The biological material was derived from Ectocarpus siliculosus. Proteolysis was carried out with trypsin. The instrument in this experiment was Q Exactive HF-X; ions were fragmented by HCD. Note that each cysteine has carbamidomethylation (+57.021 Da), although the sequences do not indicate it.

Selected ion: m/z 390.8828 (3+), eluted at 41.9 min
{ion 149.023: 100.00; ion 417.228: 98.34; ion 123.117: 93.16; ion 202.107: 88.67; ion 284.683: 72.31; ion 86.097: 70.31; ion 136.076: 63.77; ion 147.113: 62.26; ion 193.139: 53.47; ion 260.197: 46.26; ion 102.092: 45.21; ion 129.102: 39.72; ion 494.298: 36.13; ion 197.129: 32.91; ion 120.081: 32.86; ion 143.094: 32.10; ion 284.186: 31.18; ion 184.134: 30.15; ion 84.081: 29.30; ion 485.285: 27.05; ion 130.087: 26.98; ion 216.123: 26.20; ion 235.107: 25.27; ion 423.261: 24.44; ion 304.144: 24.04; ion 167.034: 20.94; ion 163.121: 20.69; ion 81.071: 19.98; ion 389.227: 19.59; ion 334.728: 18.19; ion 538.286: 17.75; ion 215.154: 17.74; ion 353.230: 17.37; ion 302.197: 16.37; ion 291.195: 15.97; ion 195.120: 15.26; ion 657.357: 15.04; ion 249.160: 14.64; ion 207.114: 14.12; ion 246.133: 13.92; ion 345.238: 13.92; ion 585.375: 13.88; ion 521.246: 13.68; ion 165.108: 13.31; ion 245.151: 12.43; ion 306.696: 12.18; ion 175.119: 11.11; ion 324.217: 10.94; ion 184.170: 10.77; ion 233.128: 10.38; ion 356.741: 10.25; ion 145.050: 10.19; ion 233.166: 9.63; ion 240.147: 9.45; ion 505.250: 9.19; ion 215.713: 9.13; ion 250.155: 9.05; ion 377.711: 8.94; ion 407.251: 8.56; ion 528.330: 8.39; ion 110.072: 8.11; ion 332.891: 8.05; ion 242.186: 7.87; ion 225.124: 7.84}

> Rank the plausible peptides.
1. M[+15.9949]RIPYAYLK - very strong, 99%

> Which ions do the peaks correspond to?
y1	147.11
y2	260.20
y3	423.26
y4	494.30
y5	657.36
y6++	377.71
b2	304.14
b3	417.23
y1-H2O	129.10
y1-NH3	130.09
y2-H2O	242.19
b2-CH4SO	240.15
b3-CH4SO	353.23
immonium K-NH3	84.08
immonium L/I	86.10
immonium Y	136.08

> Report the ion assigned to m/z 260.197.
Assignment for m/z 260.197: y2, i.e. the last 2 residues (LK), charge 1+.

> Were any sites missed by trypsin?
1 skipped, after R2.